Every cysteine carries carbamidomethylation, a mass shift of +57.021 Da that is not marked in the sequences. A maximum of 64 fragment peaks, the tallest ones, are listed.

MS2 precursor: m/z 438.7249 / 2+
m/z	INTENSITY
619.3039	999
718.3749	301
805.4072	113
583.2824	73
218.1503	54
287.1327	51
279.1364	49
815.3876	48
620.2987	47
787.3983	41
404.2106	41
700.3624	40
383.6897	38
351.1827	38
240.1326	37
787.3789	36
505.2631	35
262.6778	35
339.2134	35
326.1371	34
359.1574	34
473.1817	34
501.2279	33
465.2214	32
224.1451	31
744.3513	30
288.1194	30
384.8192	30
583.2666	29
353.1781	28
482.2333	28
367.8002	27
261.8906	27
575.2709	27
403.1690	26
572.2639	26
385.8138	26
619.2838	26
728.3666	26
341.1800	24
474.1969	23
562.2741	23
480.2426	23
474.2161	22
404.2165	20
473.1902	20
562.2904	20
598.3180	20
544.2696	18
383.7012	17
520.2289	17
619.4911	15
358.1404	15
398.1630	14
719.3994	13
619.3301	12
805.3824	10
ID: ASVGGTGEAK (secure)
Chemical formula: C35H61N11O15; Theoretical neutral mass: 875.4349 Da; Precursor error: +0.4 ppm; Cleavages seen: 7 of 9; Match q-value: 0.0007; Organism: Candidatus Lokiarchaeum; Neutral mass: 875.435 Da; Order not fixed by the main ion series: G7-E8, A9-K10
Peak identities: 218.1503 (y2) | 240.1326 (b3-H2O) | 288.1194 (internal TGE) | 359.1574 (internal TGEA) | 404.2165 (y4) | 505.2631 (y5) | 544.2696 (y6-H2O) | 562.2904 (y6) | 619.3039 (y7) | 700.3624 (y8-H2O) | 718.3749 (y8) | 787.3983 (y9-H2O) | 805.4072 (y9)

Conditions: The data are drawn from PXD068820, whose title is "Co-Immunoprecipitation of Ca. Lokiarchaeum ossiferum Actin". Material from Candidatus Lokiarchaeum ossiferum was analysed. Experimental condition: material: formaldehyde-crosslinked cell lysate; treatment: anti-Lokiactin antibody pull-down; extract: immunoprecipitation, on-bead digest. The digest was prepared with trypsin. What were the spectra measured on? timsTOF HT.